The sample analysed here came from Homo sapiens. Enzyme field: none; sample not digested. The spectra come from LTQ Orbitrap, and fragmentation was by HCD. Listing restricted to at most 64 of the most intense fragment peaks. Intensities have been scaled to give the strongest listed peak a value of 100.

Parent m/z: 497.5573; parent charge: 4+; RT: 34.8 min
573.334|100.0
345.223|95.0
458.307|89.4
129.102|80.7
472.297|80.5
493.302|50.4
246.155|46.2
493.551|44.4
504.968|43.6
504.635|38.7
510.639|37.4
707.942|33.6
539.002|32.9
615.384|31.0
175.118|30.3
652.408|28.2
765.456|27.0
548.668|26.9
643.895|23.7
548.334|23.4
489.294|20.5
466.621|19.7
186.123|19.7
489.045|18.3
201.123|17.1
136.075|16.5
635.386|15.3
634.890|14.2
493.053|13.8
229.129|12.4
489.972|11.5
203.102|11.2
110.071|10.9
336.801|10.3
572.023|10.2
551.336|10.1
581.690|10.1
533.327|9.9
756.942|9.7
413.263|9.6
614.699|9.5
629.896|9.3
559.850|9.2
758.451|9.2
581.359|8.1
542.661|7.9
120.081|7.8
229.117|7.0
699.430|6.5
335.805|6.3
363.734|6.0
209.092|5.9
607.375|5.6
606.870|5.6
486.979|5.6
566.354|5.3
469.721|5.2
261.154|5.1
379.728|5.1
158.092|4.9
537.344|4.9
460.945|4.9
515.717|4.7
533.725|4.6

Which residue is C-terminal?
The residue is arginine (R).

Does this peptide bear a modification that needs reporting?
Modifications to report: none.

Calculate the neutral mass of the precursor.
In daltons, 1986.200, from (m/z − 1.00728) × 4.

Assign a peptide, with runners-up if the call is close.
KVRVWRYLKGKDLVAR, 0.99

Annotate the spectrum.
573.334 → y5
345.223 → y3
458.307 → y4
472.297 → b11+++
493.302 → parent-NH3++++
246.155 → y2
493.551 → parent-NH3++++ 13C
510.639 → b12+++
707.942 → b11++
615.384 → b9++
175.118 → y1
765.456 → b12++
548.668 → b13+++ 13C
643.895 → b10++
548.334 → b13+++
186.123 → internal-KG
201.123 → internal-DL-CO
136.075 → imm(Y)
635.386 → b10-NH3++
634.890 → b10-H2O++
493.053 → parent-H2O++++
229.129 → y2-NH3
551.336 → b8++
581.690 → b14+++ 13C
756.942 → b12-NH3++
413.263 → b6++
758.451 → y7
581.359 → b14+++
229.117 → internal-DL
699.430 → b11-NH3++
607.375 → b9-NH3++ 13C
606.870 → b9-NH3++
379.728 → y7++
158.092 → y1-NH3

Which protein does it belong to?
Agrin (AGRN, O00468), residues 67 to 82.